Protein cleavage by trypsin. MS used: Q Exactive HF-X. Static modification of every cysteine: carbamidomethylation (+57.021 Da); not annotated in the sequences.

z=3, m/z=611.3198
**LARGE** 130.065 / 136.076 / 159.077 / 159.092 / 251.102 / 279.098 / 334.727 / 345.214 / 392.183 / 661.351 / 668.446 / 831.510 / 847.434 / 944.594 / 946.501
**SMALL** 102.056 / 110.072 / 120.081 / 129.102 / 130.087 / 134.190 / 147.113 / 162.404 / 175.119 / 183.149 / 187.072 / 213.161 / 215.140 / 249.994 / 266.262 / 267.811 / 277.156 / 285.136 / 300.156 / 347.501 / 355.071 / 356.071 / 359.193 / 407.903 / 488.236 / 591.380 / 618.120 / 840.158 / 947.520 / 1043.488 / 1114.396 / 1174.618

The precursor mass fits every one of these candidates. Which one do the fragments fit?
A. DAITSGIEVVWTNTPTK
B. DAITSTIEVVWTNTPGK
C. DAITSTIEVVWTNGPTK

A, i.e. DAITSGIEVVWTNTPTK.

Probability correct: 0.99
Peak identities: 102.056 (Imm-E), 129.102 (y1-H2O), 130.087 (y1-NH3), 147.113 (y1), 159.077 (a2), 159.092 (Imm-W), 187.072 (b2), 300.156 (b3), 345.214 (y3), 359.193 (int ITSG), 488.236 (b5), 661.351 (y6), 847.434 (y7), 946.501 (y8), 1174.618 (y10)
Likely interfering peptide: DYLYPIVALR/2 at m/z 611.85, with 175.119 (y1), 279.098 (b2), 392.183 (b3), 668.446 (y6), 831.510 (y7), 944.594 (y8)